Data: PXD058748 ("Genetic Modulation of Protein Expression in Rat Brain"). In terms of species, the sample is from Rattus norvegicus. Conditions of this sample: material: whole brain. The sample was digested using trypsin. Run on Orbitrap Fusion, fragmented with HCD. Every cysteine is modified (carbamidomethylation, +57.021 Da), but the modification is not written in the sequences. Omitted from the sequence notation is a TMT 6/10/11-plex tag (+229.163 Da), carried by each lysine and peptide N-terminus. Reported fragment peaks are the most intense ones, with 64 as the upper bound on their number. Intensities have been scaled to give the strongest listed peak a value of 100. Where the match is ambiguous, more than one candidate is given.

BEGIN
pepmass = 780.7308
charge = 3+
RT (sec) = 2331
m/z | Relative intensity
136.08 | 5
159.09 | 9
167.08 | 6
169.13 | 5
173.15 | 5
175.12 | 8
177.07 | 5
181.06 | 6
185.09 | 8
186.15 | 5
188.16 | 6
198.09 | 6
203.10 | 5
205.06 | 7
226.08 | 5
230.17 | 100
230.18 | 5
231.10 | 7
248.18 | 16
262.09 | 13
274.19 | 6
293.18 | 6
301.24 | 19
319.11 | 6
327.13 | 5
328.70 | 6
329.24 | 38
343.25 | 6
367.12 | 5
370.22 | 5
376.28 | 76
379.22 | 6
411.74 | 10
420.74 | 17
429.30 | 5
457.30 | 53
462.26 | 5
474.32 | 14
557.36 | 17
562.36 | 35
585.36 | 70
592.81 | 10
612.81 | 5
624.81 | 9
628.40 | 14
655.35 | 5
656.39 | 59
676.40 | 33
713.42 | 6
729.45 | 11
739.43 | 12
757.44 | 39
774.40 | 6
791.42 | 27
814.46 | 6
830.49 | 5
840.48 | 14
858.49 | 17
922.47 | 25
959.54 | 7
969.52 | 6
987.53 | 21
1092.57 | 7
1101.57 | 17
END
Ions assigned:
- 159.09: imm. W
- 177.07: M(ox)G-CO internal
- 185.09: TT-H2O internal
- 203.10: TT internal
- 205.06: M(ox)G internal
- 230.17: tag ion
- 231.10: TE internal
- 262.09: NM(ox) internal
- 301.24: a1
- 319.11: NM(ox)G internal
- 329.24: b1
- 376.28: y1
- 429.30: a2
- 457.30: b2
- 557.36: a3
- 562.36: y2
- 585.36: b3
- 628.40: a4
- 656.39: b4
- 676.40: y3
- 729.45: a5
- 739.43: b5-H2O
- 757.44: b5
- 774.40: y4-NH3
- 791.42: y4
- 830.49: a6
- 840.48: b6-H2O
- 858.49: b6
- 922.47: y5
- 959.54: a7
- 969.52: b7-H2O
- 987.53: b7
- 1092.57: y7
- 1101.57: b8
Putative peptide: VQQATTENM(ox)GLMDNWK (prob. 99%)
Modified residues: oxidation on M9
Formula: C94[13C]8H164N24[15N]2O32S2
Calculated monoisotopic mass: 2339.1655 Da
Precursor error: +2.1 ppm
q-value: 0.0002
Observed mass: 2339.171 Da